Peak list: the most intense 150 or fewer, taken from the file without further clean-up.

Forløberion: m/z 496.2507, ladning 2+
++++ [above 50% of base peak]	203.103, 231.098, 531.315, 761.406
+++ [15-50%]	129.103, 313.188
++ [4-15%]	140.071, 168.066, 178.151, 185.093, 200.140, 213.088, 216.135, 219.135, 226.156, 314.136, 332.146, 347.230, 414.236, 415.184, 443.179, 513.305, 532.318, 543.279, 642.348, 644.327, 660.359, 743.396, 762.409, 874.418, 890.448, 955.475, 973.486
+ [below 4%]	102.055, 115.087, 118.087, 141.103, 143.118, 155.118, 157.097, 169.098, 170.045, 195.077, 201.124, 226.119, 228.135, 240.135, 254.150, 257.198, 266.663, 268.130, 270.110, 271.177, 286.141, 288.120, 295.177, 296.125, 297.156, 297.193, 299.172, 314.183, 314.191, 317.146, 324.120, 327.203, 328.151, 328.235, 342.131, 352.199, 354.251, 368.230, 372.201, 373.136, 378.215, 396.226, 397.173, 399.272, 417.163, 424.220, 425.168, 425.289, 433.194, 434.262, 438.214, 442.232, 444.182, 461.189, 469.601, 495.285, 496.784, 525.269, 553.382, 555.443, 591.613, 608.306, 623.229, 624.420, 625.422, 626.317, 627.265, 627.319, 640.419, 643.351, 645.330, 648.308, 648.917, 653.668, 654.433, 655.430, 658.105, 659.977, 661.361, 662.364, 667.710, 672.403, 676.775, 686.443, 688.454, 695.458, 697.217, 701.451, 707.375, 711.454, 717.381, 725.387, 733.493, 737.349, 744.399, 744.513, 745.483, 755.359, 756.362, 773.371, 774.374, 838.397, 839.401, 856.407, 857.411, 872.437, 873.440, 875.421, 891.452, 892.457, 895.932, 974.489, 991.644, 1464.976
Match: TETEPSKTV (99%)
Monoisotopic mass: 990.4870 Da
Cleavages seen: 8 of 8
Species: Homo sapiens
Measured neutral mass: 990.487 Da
Residues whose order the peaks leave open: none
Ions assigned:
531.315  y5
203.103  a2
231.098  b2
761.406  y7
313.188  internal PSK
762.409  y7 iso1
660.359  y6
332.146  b3
314.136  b3-H2O
414.236  internal PSKT
642.348  y6-H2O
185.093  internal PS
219.135  y2
443.179  b4-H2O
347.230  y3
213.088  b2-H2O
513.305  y5-H2O
532.318  y5 iso1
216.135  internal SK
743.396  y7-H2O
874.418  b8
415.184  internal TEPS
890.448  y8
434.262  y4
118.087  y1
461.189  b4
201.124  y2-H2O
755.359  b7-H2O
856.407  b8-H2O
773.371  b7
875.421  b8 iso1
872.437  y8-H2O
295.177  internal PSK-H2O
314.191  internal PSK iso1
433.194  a4
643.351  y6-H2O iso1
102.055  imm(E)
328.151  internal TEP
157.097  internal PS-CO
444.182  b4-H2O iso1
442.232  internal EPSK
372.201  y7-H2O^2
744.399  y7-H2O iso1
627.265  b6-H2O
873.440  y8-H2O iso1
774.374  b7 iso1
857.411  b8-H2O iso1
661.361  y6 iso1
756.362  b7-H2O iso1
662.364  y6 iso2
891.452  y8 iso1

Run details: Organism: Homo sapiens. HLA-I immunoprecipitation with W6/32 antibody, peptides eluted in 10% acetic acid, fractionated by RP-HPLC (odd/even pools), analysed on Ultimate 3000 RSLCnano with Fusion Lumos, C18 column, DDA, label-free. Take into account that no protease digestion was applied to these peptides.